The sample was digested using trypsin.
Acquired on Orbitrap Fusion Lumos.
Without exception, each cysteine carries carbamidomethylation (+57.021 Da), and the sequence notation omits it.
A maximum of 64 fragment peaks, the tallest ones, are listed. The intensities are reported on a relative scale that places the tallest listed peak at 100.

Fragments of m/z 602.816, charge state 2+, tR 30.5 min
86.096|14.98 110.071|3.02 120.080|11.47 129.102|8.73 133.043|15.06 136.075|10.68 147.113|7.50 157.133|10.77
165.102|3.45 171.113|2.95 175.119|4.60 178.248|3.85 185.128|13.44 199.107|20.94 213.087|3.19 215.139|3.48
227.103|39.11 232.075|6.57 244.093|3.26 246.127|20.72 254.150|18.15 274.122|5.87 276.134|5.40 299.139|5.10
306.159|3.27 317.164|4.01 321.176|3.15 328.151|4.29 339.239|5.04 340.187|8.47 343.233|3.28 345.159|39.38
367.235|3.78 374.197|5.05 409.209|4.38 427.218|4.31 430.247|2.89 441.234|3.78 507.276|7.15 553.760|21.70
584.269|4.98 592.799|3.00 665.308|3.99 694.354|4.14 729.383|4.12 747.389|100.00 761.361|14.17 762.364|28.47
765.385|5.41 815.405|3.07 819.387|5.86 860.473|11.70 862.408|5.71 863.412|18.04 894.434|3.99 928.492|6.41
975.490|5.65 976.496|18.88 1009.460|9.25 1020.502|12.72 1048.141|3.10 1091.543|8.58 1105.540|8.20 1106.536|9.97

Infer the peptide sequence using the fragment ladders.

Charge 2+ and m/z 602.816 put the neutral mass of the precursor at 1203.617 Da.

The y-ion series, read from the C-terminus, with a start of 19.018 (water plus a proton):
y1 147.113: +128.095 = K
y3 321.176: +174.063 = perhaps S + S
y ion 747.389: +426.213 = a gap of unknown composition
y ion 860.473: +113.084 = L/I
y ion 1020.502: +160.029 = C(+57.02)
y ion 1091.543: +71.041 = A
Step from the final y ion to the whole peptide (MH+): 113.08 = L/I

b ions read from the N-terminal end; the starting point is a proton (1.007):
b2 185.128: +184.121 = a gap consistent with A + L/I
b3 345.159: +160.031 = C(+57.02)

Result: LACL[gap 426.213][gap 174.063]K, incomplete where a mass is shown. Read L as L or I.

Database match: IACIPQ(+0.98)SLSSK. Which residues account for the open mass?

PQ(+0.98)SL weighs 426.211, for the gap of 426.213.
SS weighs 174.064, for the gap of 174.063.
The whole peptide comes to 1203.617 Da, against 1203.617 measured.

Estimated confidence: 0.95
Annotation: y1 +K at 147.113 | y3 +SS at 321.176 | y7 at 747.389 | y7^2 at 374.197 | y8 +I at 860.473 | y9 +C at 1020.502 | y10 +A at 1091.543 | b2 +IA at 185.128 | b3 +C at 345.159 | y1-H2O at 129.102 | y7-H2O at 729.383 | a2 at 157.133 | a3 at 317.164 | internal IPQ(+0.98) at 340.187 | internal IPQ(+0.98)S at 427.218 | imm. L/I at 86.096 | imm. C(cam) at 133.043